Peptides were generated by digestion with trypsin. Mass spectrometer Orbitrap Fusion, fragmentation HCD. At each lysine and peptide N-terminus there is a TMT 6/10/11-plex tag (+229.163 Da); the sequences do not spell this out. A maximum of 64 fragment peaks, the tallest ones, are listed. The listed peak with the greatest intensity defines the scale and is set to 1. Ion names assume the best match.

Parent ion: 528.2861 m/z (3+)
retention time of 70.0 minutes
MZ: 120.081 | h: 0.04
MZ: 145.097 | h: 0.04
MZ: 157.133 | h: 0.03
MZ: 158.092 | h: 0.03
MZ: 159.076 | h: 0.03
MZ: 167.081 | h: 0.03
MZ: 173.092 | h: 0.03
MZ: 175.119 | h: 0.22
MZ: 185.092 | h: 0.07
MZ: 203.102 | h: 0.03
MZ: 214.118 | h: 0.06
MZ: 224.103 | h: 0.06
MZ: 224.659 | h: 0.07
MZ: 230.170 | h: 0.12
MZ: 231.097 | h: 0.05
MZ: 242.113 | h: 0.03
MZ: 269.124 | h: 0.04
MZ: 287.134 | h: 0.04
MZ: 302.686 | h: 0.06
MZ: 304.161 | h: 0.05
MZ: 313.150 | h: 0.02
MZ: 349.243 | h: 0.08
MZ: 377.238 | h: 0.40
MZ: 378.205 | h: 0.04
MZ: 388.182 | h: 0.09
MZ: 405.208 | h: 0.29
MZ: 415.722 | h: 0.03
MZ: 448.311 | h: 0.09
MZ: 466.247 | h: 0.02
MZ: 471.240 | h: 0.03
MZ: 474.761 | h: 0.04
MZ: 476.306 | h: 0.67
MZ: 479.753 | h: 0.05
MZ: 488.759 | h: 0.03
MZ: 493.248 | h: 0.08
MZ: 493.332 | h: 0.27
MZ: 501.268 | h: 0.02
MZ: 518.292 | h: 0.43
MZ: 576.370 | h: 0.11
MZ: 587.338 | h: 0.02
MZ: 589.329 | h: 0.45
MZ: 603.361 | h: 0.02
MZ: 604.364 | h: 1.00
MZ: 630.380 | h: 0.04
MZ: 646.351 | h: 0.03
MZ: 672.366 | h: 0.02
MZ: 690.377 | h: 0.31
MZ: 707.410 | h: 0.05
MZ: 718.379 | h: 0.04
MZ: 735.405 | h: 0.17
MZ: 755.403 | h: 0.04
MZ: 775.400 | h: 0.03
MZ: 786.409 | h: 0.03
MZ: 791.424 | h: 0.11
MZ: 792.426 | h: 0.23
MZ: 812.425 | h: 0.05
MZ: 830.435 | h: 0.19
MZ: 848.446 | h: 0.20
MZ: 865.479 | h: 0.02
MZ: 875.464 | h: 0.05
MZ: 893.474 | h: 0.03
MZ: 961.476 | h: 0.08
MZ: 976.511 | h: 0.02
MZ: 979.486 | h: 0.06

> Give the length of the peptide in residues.
Residues: 12.

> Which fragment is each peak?
  175.12 y1 +R
  304.16 y2 +E
  405.21 y3 +T
  518.29 y4 +I
  589.33 y5 +A
  690.38 y6 +T
  791.42 y7 +T
  848.45 y8 +G
  979.49 y9 +M
  377.24 b1 +F
  476.31 b2 +V
  604.36 b3 +Q
  735.41 b4 +M
  792.43 b5 +G
  893.47 b6 +T
  158.09 y1-NH3
  287.13 y2-NH3
  388.18 y3-NH3
  501.27 y4-NH3
  672.37 y6-H2O
  830.44 y8-H2O
  415.72 y8-H2O++
  961.48 y9-H2O
  587.34 b3-NH3
  718.38 b4-NH3
  775.40 b5-NH3
  875.46 b6-H2O
  976.51 b7-H2O
  349.24 a1
  448.31 a2
  576.37 a3
  707.41 a4
  865.48 a6
  145.10 internal TA-CO
  159.08 internal GT
  173.09 internal TA
  185.09 internal TT-H2O
  203.10 internal TT
  231.10 internal TE
  120.08 F immonium
  230.17 whole tag

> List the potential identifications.
* FVQMGTTAITER	0.99

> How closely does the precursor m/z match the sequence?
theoretical_mz=528.2869; error=-1.4 ppm.